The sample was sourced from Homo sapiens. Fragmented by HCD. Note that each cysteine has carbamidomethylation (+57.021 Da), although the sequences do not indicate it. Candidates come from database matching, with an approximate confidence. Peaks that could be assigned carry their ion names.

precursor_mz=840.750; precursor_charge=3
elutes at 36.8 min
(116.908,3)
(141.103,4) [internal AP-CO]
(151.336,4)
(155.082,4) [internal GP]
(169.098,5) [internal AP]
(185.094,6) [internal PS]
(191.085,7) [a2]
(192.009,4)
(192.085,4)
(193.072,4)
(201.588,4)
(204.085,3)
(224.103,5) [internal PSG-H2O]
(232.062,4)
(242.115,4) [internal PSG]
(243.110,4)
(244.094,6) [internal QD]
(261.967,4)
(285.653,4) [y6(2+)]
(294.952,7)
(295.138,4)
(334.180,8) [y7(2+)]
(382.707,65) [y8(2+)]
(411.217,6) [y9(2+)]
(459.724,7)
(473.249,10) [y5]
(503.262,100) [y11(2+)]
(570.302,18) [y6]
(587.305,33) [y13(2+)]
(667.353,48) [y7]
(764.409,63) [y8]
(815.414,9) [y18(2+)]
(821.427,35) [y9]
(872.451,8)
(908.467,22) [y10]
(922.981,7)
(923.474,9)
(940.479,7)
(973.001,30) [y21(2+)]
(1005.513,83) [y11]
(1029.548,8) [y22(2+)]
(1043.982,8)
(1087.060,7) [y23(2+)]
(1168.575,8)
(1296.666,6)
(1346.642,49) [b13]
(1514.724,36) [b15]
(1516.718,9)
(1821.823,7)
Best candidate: SMQDLTTIRGDGAPAPSGPPPPGSGR picked at isotope +1
Certainty: 0.90
Calculated monoisotopic mass: 2518.2234 Da
Backbone bonds with an ion: 12 of 25
Species: Homo sapiens
Neutral mass: 2519.228 Da (M+1 peak)
Residues the ladder does not order: S1-Q3, T6-I8, R9-A13, P14-A15, P22-R26